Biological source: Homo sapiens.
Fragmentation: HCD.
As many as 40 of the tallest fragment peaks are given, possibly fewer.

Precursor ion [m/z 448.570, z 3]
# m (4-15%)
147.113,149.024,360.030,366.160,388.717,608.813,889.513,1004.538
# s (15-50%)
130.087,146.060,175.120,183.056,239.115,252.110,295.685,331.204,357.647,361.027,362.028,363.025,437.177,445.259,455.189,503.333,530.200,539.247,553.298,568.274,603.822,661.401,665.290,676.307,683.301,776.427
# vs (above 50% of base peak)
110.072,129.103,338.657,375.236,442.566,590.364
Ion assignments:
  375.236 y3 +IRS
  503.333 y4 +K
  590.364 y5 +S
  295.685 y5^2
  661.401 y6 +A
  331.204 y6^2
  776.427 y7 +D
  388.717 y7^2
  889.513 y8 +L
  445.259 y8^2
  1004.538 y9 +D
  553.298 y10^2 +T
  603.822 y11^2 +T
  239.115 b2 +HT
  455.189 b4 +TD
  568.274 b5 +L
  683.301 b6 +D
  437.177 b4-H2O
  665.290 b6-H2O
  442.566 prec-H2O^3
  110.072 immonium H
Best hit: HTTDLDASKIRS
Estimated confidence: 99%
Modifications: none; Share of listed intensity explained: 62%; Observed mass: 1342.688 Da; Order not fixed by the main ion series: I10-S12